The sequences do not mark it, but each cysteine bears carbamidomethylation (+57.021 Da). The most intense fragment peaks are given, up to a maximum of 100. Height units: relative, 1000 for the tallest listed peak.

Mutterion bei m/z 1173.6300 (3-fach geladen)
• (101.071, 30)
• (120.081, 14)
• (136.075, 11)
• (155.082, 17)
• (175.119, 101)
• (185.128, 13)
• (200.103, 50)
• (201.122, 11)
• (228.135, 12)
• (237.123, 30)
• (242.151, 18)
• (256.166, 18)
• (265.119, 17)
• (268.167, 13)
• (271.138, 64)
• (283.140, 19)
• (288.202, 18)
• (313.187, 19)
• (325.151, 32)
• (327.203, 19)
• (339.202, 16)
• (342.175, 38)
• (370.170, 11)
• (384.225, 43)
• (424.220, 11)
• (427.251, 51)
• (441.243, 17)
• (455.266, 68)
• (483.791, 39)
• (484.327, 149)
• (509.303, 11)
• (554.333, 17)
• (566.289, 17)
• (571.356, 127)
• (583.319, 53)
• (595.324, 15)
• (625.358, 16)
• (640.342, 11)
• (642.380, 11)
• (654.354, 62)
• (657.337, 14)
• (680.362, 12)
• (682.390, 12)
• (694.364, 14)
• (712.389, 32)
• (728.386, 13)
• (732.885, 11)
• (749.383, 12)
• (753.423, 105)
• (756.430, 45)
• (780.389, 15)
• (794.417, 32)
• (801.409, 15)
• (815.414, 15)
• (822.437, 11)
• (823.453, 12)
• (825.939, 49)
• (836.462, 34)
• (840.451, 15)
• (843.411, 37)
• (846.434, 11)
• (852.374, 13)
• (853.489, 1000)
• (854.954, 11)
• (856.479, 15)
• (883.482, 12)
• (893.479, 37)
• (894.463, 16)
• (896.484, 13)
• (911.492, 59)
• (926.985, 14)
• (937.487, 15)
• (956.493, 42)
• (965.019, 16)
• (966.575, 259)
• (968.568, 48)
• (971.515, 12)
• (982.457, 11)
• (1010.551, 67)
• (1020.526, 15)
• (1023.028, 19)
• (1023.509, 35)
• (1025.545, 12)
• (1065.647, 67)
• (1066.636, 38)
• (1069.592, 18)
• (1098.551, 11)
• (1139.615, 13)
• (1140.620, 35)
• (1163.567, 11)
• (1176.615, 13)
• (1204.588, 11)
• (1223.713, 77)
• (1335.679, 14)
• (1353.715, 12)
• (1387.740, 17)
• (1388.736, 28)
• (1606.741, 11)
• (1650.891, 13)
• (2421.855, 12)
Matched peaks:
101.071	Imm-Q
155.082	internal GP
175.119	y1
185.128	internal AL
200.103	b2
201.122	internal SL
228.135	internal VQ
242.151	internal LQ
256.166	internal AAL
268.167	internal LPG
271.138	b3
283.140	internal PGQ
288.202	y2
313.187	internal ALQ
325.151	b4-NH3
342.175	b4
370.170	internal PGQS
384.225	internal QAAL
427.251	y8++
455.266	b5
483.791	y9++
484.327	y4
554.333	y5-NH3
566.289	b6-NH3
571.356	y5
583.319	b6
654.354	b7
682.390	y6-NH3
753.423	b8
756.430	y7
822.437	b9-H2O
825.939	y16++
836.462	y8-NH3
840.451	b9
853.489	y8
893.479	b10-H2O
894.463	b10-NH3
911.492	b10
966.575	y9
1010.551	b11
1065.647	y10
1223.713	y12
1650.891	y16
Match: AQAALQAVSAVQSGSLALSGGPSNEGTVLPGQSPVLR as its M+1 isotope (0.85) or none of these (0.15)
Modified residues: none; Chemical formula: C150H253N45O52; Matched intensity: 75%; From protein: Polypyrimidine tract-binding protein 3 (PTBP3, O95758); Measured neutral mass: 3517.868 Da (M+1 peak)

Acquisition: The sample originates from Homo sapiens. Protease used: trypsin. Fragmentation | HCD.